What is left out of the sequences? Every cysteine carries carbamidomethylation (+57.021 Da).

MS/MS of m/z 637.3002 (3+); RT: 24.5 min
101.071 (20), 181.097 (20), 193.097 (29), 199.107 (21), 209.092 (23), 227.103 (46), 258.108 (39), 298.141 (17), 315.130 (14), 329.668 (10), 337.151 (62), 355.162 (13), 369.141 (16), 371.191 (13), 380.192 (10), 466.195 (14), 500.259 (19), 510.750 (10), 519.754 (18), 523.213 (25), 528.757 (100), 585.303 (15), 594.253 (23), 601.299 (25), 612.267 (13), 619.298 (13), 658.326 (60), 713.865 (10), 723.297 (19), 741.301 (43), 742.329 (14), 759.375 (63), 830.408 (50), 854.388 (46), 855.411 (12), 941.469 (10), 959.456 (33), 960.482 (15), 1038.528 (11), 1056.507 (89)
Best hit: EPQEGAELPEATGTTSHR
Confidence in the match: near certain, 99%
Modifications: none
Elemental formula: C78H124N24O32
Mass error: -1.3 ppm
Matched intensity: 86%
Neutral mass: 1908.879 Da
Stretches of unproven order: E1-P2, E4-A6, T15-R18
Peak assignments:
y4: 500.259
y5: 601.299
y6: 658.326
y6^2: 329.668
y7: 759.375
y7^2: 380.192
y8: 830.408
y9: 959.456
y10: 1056.507
y10^2: 528.757
y11^2: 585.303
b2: 227.103
b3: 355.162
b6: 612.267
b7: 741.301
b8: 854.388
y7-H2O^2: 371.191
y10-H2O^2: 519.754
b2-H2O: 209.092
b3-H2O: 337.151
b4-H2O: 466.195
b5-H2O: 523.213
b6-H2O: 594.253
b7-H2O: 723.297
a2: 199.107
QE internal: 258.108
PEA internal: 298.141
QEG internal: 315.130
imm(Q): 101.071

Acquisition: The sample was sourced from Homo sapiens. How were the ions fragmented? By HCD.